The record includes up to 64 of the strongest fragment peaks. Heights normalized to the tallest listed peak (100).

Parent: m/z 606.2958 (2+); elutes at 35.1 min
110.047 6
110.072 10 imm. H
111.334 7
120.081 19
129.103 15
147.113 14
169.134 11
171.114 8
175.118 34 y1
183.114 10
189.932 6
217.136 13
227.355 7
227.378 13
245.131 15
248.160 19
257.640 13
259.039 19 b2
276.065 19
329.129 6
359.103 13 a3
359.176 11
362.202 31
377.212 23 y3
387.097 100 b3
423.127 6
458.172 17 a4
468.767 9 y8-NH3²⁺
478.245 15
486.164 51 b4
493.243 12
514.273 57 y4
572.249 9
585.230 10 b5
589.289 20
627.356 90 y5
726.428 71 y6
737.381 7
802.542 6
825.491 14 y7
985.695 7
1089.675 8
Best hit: C[+39.9949]DQVVLHTTR
Match confidence: 75%

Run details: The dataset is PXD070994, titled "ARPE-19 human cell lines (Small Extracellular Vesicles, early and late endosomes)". Source organism: Homo sapiens. Conditions of this sample: strain: ARPE-19; material: late endosomes; genotype: wild type. The protein sample was treated with trypsin for digestion. Spectrometer: Q Exactive HF.